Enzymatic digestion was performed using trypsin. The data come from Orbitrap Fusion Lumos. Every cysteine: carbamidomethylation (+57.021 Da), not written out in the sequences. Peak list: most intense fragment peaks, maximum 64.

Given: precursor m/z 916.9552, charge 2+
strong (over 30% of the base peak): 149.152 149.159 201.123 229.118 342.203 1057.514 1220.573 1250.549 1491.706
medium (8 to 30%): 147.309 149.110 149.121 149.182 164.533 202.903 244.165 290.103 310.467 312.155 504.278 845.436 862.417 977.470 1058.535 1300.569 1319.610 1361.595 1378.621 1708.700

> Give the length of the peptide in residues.
Peptide length = 15 residues.

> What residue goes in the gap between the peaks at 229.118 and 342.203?
The residue mass of leucine or isoleucine (L/I) is 113.084, which matches the gap of 113.085.

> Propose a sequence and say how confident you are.
DLILQCLDDKDESIR
Certainty: 99%
Runners-up: none close

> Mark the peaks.
| m/z | ion |
|---|---|
| 201.123 | a2 |
| 229.118 | b2 |
| 342.203 | b3 |
| 504.278 | y4 |
| 862.417 | y7 |
| 977.470 | y8 |
| 1250.549 | y10 |
| 1361.595 | y11-NH3 |
| 1378.621 | y11 |
| 1491.706 | y12 |

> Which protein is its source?
AP-3 complex subunit delta-1 (AP3D1, O14617), residues 343 to 357.

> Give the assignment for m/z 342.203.
The signal at m/z 342.203 corresponds to b3, namely the first 3 residues (DLI), charge 1+.